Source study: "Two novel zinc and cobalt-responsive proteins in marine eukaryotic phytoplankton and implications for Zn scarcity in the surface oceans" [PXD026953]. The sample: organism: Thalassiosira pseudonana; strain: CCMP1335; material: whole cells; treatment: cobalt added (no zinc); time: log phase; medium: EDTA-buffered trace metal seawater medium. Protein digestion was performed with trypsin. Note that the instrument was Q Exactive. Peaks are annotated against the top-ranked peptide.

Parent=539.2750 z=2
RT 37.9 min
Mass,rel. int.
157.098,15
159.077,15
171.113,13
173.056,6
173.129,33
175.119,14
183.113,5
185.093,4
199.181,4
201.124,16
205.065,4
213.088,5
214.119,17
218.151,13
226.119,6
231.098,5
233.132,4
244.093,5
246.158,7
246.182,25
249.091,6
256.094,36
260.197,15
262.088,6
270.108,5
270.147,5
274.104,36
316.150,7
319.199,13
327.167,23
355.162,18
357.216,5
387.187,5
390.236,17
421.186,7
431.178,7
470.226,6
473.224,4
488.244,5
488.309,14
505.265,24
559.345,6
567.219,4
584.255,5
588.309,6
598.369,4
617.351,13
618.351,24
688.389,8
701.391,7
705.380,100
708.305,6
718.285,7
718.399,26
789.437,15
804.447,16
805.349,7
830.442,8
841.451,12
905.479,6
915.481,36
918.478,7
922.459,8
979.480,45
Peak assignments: y2+ = 218.151 | y3+ = 319.199 | y4+ = 390.236 | y5+ = 505.265 | y6+ = 618.351 | y7+ = 705.380 | y8+ = 804.447 | b2+ = 173.056 | b3+ = 274.104 | y2-NH3+ = 201.124 | b3-H2O+ = 256.094 | b4-H2O+ = 355.162 | int DTV = 316.150 | int SIDA = 387.187
Leading candidate: GDTVSIDATAK [high]
Modifications: none; Formula: C44H76N12O19; Precursor error: +0.4 ppm; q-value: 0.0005; Observed mass: 1076.535 Da